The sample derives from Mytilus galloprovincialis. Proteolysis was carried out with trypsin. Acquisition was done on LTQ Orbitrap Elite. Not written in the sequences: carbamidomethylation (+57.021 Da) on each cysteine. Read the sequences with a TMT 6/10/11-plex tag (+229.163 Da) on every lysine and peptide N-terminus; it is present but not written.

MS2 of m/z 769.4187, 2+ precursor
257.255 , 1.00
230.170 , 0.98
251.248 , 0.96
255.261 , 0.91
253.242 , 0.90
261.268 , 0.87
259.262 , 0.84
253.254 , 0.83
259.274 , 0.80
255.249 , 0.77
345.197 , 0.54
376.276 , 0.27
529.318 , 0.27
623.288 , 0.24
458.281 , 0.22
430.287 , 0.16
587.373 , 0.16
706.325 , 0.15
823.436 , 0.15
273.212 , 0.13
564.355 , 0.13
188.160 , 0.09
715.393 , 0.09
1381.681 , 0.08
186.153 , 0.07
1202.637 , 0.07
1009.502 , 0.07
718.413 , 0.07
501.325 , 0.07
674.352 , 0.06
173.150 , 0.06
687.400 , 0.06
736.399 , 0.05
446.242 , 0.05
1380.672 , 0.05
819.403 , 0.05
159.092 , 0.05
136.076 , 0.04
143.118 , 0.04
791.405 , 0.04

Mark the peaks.
376.276  y1
564.355  y3
736.399  y5
823.436  y6
345.197  b1
458.281  b2
529.318  b3
715.393  b4
430.287  a2
501.325  a3
687.400  a4
159.092  imm W
230.170  intact tag

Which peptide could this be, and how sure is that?
DIAWSGDSTK
Probability correct: 99%

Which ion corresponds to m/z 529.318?
Identity of m/z 529.318: b3 - the first 3 residues (DIA), charge 1+.

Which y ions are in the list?
y1, y3, y5 and y6.

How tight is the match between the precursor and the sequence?
Expected m/z 769.4168; deviation +2.5 ppm.

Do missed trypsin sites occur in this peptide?
Zero.